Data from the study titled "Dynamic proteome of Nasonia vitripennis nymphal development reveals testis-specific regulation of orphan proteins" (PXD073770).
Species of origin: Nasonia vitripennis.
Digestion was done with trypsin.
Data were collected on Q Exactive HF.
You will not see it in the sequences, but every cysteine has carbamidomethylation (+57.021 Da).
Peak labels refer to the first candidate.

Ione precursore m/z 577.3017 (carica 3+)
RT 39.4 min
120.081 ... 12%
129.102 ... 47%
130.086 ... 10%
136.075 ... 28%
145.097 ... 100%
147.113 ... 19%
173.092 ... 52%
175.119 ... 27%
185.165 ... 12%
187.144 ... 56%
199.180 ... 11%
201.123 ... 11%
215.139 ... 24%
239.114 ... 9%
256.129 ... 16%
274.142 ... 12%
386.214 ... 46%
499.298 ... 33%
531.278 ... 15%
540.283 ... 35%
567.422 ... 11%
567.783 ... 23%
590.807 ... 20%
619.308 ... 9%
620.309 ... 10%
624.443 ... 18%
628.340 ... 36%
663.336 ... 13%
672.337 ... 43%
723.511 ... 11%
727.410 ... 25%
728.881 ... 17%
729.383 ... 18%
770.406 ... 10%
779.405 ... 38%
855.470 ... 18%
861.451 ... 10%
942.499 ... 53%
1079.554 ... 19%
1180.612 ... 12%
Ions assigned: y_1 175.12 | y_3 386.21 | y_4 499.30 | y_5 628.34 | y_6 727.41 | y_7 855.47 | y_8 942.50 | y_9 1079.55 | y_9^2 540.28 | y_10 1180.61 | y_10^2 590.81 | y_11^2 672.34 | y_12^2 728.88 | y_13^2 779.41 | b_2 173.09 | b_3 274.14 | y_9-H2O^2 531.28 | y_11-H2O^2 663.34 | y_13-H2O^2 770.41 | b_3-H2O 256.13 | a_2 145.10 | int(TI-CO) 187.14 | int(TI) 215.14 | int(TH) 239.11 | Imm-Y 136.08 | y_12^2 iso1 729.38
Top candidate: TATIYTHSQVELPNR - 99%
Modified residues: none | Calculated mass: 1728.8795 Da | Mass error: +2.2 ppm | Intensity explained: 78% | Bond coverage: 12 of 14 | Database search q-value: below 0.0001 | Taxon: Nasonia vitripennis | Measured neutral mass: 1728.883 Da